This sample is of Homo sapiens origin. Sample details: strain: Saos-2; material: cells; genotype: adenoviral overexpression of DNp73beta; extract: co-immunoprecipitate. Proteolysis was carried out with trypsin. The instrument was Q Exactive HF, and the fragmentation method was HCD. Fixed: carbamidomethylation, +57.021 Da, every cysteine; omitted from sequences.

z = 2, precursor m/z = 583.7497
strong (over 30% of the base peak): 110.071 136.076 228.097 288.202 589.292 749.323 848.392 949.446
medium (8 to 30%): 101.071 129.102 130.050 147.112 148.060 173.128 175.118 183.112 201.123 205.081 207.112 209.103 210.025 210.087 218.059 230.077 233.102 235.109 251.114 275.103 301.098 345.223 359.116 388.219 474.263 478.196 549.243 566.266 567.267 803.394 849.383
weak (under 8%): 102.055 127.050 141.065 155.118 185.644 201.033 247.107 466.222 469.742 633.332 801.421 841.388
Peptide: GCTVCDEGLR (0.99)
Elemental formula: C44H75N15O18S2
Precursor mass error: -0.6 ppm
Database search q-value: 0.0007
From protein: Procollagen-lysine,2-oxoglutarate 5-dioxygenase 1 (PLOD1, Q02809)
Neutral mass: 1165.485 Da
Annotation: 749.323 is y6, 848.392 is y7, 949.446 is y8, 288.202 is y2, 589.292 is y5, 175.118 is y1, 301.098 is b3-H2O, 218.059 is b2, 474.263 is y4, 345.223 is y3, 102.055 is Imm-E, 466.222 is y8-H2O²⁺